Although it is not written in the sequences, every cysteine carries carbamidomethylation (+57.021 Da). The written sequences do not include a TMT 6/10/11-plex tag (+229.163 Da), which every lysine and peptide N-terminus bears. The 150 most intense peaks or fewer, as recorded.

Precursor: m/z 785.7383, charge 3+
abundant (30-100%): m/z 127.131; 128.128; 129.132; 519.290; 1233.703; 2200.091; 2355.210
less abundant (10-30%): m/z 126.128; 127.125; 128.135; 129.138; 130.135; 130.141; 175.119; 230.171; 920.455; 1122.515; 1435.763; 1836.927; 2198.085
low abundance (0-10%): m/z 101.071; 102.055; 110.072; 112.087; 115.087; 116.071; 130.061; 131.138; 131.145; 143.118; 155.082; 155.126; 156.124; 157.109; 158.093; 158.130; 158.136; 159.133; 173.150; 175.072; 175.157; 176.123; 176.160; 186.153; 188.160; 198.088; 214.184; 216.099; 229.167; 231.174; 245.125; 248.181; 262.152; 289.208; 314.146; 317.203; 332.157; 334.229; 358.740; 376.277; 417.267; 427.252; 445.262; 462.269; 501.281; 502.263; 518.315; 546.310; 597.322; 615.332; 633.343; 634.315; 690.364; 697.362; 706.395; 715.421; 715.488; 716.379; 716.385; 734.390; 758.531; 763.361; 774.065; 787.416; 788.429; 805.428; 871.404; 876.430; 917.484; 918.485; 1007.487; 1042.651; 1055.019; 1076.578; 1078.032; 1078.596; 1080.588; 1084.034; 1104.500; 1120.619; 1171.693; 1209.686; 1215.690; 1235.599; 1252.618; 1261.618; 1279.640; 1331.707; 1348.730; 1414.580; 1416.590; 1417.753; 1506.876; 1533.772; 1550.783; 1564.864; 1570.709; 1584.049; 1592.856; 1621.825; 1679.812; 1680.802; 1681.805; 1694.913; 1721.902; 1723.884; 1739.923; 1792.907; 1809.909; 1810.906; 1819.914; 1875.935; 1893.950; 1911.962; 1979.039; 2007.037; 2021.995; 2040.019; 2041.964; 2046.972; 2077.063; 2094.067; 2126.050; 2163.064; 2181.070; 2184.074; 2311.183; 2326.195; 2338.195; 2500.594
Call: SQTSTADSDLKEDGISSR
P(correct): 99%
Error: -1.5 ppm | Bonds covered: 17 of 17 | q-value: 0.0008 | Neutral mass: 2354.193 Da
Peak annotations:
- Imm-Q, 101.07
- Imm-E, 102.06
- Imm-R-NH3, 112.09
- reporter, 126.13
- reporter, 127.13
- reporter, 127.13
- reporter, 128.13
- reporter, 128.14
- reporter, 129.13
- reporter, 129.14
- reporter, 130.14
- reporter, 130.14
- reporter, 131.14
- reporter, 131.15
- y1-H2O, 157.11
- y1-NH3, 158.09
- SS internal, 175.07
- y1, 175.12
- y1 M+1, 176.12
- intact tag, 230.17
- intact tag M+1, 231.17
- y2-NH3, 245.13
- y2, 262.15
- a1, 289.21
- b1, 317.20
- y3-NH3, 332.16
- a2, 417.27
- b2-H2O, 427.25
- b2, 445.26
- y4, 462.27
- y5-H2O, 501.28
- y5-NH3, 502.26
- a3, 518.32
- y5, 519.29
- b3, 546.31
- b4-H2O, 615.33
- b4, 633.34
- y6, 634.32
- a5, 706.40
- DLKE internal, 715.42
- b5-H2O, 716.39
- b5, 734.39
- y7, 763.36
- b6-H2O, 787.42
- b6, 805.43
- b7, 920.46
- b8, 1007.49
- b9-H2O, 1104.50
- y8, 1120.62
- b9, 1122.52
- y9-H2O, 1215.69
- y9, 1233.70
- b10, 1235.60
- y10-NH3, 1331.71
- y10, 1348.73
- y11-H2O, 1417.75
- y11, 1435.76
- y12-NH3, 1533.77
- y12, 1550.78
- a11, 1564.86
- b11, 1592.86
- y13, 1621.83
- b12, 1721.90
- y15, 1809.91
- y15 M+1, 1810.91
- b13-NH3, 1819.91
- b13, 1836.93
- b14-H2O, 1875.94
- b14, 1893.95
- a15, 1979.04
- b15, 2007.04
- y17-NH3, 2022.00
- b16, 2094.07
- precursor, 2355.21

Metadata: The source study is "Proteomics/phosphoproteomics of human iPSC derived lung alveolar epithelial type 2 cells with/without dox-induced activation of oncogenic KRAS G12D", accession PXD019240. The sample is from Homo sapiens. Enzyme: trypsin. Instrument | Q Exactive HF-X. Processing: isotope clusters collapsed and converted to charge 1; other peaks left as measured.